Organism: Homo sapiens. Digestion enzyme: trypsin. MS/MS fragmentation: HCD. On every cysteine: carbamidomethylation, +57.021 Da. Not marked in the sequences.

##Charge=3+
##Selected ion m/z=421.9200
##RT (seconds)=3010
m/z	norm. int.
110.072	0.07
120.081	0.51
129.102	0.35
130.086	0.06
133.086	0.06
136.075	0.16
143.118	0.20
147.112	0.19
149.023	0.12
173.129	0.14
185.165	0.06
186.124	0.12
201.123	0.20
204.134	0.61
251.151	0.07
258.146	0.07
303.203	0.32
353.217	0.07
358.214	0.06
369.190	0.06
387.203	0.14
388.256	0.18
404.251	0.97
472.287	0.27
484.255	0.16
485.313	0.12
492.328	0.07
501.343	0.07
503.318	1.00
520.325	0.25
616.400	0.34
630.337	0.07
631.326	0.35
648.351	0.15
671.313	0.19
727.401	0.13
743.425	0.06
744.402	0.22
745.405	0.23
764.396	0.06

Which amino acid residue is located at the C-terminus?
K, lysine.

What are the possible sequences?
QKFPFLVTVGK [almost certain]

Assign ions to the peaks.
120.081: b2-H2O++, 129.102: y1-H2O, 130.086: y1-NH3, 147.112: y1, 173.129: VT-CO internal, 186.124: y2-H2O, 201.123: VT internal, 204.134: y2, 258.146: TVG internal, 303.203: y3, 358.214: PFL internal, 387.203: b3-NH3, 404.251: y4, 484.255: b4-NH3, 485.313: y5-H2O, 503.318: y5, 616.400: y6, 630.337: b5-H2O, 631.326: b5-NH3, 648.351: b5, 743.425: b6-H2O, 744.402: b6-NH3